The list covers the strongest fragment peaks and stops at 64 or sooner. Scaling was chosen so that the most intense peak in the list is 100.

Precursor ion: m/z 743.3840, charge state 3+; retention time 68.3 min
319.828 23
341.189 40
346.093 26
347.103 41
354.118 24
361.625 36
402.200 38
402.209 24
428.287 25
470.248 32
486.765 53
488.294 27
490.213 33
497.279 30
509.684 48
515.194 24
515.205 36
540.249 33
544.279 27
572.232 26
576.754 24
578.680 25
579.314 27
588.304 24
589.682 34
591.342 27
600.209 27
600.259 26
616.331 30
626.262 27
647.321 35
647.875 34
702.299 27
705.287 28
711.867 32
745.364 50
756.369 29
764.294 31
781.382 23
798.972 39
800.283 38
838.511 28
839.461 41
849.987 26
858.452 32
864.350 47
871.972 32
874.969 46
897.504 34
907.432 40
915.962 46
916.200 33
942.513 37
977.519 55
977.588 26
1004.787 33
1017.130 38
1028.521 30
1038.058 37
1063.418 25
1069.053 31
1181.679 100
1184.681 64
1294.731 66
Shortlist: {"AC[Carbamidomethyl]DSVTSNVLPLLLEQFH[Carbamidomethyl]K": 0.40}
Neutral mass: 2227.130 Da
Fragment annotation:
341.189 → y2
616.331 → y4
745.364 → y5
858.452 → y6
1181.679 → y9
591.342 → y9^2
1294.731 → y10
647.875 → y10^2
347.103 → b3
839.461 → y14-18^2
515.194 → b5-18
402.200 → int(VTSN)

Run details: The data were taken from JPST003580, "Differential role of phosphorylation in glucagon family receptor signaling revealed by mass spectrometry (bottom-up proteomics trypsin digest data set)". The sample was prepared from Homo sapiens. Sample conditions: strain: FreeStyle 293-F; material: cells; treatment: vehicle (DMSO); time: 10 min. Protease: trypsin.